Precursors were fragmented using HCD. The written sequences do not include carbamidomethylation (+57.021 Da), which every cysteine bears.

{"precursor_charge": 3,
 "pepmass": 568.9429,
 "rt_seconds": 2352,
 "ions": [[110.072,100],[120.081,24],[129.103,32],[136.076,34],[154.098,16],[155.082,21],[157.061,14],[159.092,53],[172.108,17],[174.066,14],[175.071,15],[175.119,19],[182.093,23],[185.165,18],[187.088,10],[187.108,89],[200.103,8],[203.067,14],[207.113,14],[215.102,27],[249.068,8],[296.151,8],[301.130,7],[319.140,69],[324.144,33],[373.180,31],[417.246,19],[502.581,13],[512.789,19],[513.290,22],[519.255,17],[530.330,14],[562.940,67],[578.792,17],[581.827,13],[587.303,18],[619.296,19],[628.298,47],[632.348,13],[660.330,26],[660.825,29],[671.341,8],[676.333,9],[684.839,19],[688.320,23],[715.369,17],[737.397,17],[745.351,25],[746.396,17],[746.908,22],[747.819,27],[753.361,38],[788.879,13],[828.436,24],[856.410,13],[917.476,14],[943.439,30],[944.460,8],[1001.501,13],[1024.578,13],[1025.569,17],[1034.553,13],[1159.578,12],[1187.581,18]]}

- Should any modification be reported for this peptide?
  The answer is no.

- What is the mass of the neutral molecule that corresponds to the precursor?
  Computed: 1703.807 Da. Method: (m/z − 1.00728) × 3.

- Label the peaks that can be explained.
    319.140 y2 +HY
  519.255 y4 +SL
  745.351 y6 +PE
  373.180 y6^2
  578.792 y10^2
  660.330 y11^2 +Y
  753.361 y12^2 +W
  502.581 y12^3
  788.879 y13^2 +A
  200.103 b2 +QA
  301.130 y2-H2O
  182.093 b2-H2O
  688.320 b5-NH3
  856.410 b7-NH3
  943.439 b8-NH3
  628.298 b11-H2O^2
  684.839 b12-H2O^2
  172.108 a2
  562.940 prec-H2O^3
  110.072 imm H
  136.076 imm Y
  159.092 imm W

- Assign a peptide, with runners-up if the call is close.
  QAWYRPASPESLHY, 0.99